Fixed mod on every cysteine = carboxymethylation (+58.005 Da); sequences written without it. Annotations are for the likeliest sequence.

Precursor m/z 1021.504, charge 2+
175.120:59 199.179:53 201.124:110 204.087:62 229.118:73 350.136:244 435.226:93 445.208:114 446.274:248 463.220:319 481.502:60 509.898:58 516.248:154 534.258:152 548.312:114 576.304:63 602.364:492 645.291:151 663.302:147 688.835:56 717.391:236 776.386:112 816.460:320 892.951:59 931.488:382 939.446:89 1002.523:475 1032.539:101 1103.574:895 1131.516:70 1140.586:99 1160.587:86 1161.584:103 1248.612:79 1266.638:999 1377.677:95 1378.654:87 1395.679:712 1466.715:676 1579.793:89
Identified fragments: 1266.638 -> y12+; 1103.574 -> y11+; 1395.679 -> y13+; 1466.715 -> y14+; 602.364 -> y6+; 1002.523 -> y10+; 931.488 -> y9+; 816.460 -> y8+; 463.220 -> b4+; 446.274 -> y4+; 350.136 -> internal SFD; 717.391 -> y7+; 548.312 -> a5+; 445.208 -> b4-H2O+; 776.386 -> b7+; 201.124 -> b2+; 1377.677 -> y13-H2O+; 435.226 -> a4+; 939.446 -> b8+; 1579.793 -> y15+; 1378.654 -> y13-NH3+; 229.118 -> internal DL; 576.304 -> b5+; 175.120 -> y1+
Interpretation: ISFDLAEYTADVDGVGTLR (confidence 99%)
Modifications: none; Theoretical neutral mass: 2041.0004 Da; Matched intensity: 83%; Neutral mass: 2040.993 Da

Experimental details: Origin (species): Sus scrofa. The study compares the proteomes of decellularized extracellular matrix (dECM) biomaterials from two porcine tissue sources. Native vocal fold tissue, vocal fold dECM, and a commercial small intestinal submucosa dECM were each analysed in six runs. The enzyme used for digestion was trypsin. Which instrument? Orbitrap Fusion.